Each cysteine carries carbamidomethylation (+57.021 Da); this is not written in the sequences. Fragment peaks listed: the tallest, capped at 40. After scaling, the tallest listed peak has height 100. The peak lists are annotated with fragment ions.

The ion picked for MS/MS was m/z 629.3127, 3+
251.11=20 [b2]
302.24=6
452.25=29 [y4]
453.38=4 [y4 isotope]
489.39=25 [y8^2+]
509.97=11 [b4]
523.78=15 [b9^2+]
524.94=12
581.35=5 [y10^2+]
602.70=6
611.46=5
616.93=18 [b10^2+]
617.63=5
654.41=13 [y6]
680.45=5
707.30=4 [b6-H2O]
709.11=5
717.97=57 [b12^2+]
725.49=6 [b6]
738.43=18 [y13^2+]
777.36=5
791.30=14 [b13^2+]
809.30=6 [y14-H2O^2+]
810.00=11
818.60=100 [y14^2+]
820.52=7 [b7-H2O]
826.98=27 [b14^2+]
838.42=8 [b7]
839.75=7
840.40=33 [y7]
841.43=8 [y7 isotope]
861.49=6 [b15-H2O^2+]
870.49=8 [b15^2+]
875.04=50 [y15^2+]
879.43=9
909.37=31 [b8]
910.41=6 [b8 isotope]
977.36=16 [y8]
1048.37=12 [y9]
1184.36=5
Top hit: HLCVQSIAHWSDFASK
Assignment confidence: confident, 99%
PTMs: only the fixed ones
Chemical formula: C84H124N24O24S
Theoretical neutral mass: 1884.8941 Da
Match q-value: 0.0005
Observed mass: 1884.916 Da
Stretches of unproven order: Q5-S6, S11-D12

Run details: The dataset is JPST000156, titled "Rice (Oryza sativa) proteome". Organism(s): Oryza sativa. Conditions of this sample: material: undifferentiated cultured cells; extract: tryptic digest; fraction: IEF fraction 5. The proteins had been digested by trypsin. Instrument of acquisition: LTQ Orbitrap. Fragment masses are of low resolution, good to about 0.5 m/z.